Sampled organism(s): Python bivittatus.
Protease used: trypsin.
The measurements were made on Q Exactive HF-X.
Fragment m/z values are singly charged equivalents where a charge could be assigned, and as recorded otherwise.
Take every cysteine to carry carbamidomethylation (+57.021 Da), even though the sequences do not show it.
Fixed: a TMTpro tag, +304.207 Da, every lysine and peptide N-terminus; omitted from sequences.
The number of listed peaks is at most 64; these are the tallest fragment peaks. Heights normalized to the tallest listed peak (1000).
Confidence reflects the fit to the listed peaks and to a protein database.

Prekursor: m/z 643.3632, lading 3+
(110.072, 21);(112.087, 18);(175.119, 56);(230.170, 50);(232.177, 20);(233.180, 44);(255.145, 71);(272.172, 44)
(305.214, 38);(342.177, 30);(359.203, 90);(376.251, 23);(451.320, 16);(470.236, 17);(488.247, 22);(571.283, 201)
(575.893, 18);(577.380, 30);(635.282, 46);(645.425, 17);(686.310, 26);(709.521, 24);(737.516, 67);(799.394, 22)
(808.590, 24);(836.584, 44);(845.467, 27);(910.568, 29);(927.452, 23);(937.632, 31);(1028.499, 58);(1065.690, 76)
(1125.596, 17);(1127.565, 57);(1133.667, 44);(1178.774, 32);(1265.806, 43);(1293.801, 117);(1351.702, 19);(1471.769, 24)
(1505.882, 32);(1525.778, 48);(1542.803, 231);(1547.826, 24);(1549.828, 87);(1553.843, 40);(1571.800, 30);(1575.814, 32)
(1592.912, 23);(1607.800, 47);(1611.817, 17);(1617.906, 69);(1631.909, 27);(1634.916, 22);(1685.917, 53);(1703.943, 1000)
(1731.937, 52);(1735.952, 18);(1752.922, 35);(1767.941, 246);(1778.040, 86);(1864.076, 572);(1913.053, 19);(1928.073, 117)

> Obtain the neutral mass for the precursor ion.
Using (m/z − 1.00728) × 3, the mass is 1927.068 Da.

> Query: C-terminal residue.
Arginine (R)

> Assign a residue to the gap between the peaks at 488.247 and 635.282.
Here the gap is 147.035, a match for methionine (M) with oxidation with its residue mass of 147.035.

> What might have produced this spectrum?
KVTQIDM(+15.99)ESPR (high)

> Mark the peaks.
y1 175.119
y2 272.172
y3 359.203
y4 488.247
y5 635.282
b1 737.516
b2 836.584
b3 937.632
b4 1065.690
b5 1178.774
b6 1293.801
y2-NH3 255.145
y3-NH3 342.177
y4-H2O 470.236
y5-CH4SO 571.283
y6-CH4SO 686.310
y7-CH4SO 799.394
y8-CH4SO 927.452
y9-CH4SO 1028.499
y10-CH4SO 1127.565
b8-CH4SO 1505.882
b9-CH4SO 1592.912
b10-H2O 1735.952
a1 709.521
a2 808.590
a6 1265.806
prec 1928.073
imm(R-NH3) 112.087
whole tag 305.214

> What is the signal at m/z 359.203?
The peak at m/z 359.203 is y3: the last 3 residues (SPR), charge 1+.

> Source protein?
28 kDa heat- and acid-stable phosphoprotein (PDAP1, A0A9F5IMZ8), residues 97 to 107.

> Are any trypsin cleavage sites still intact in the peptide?
n = 1; after K1.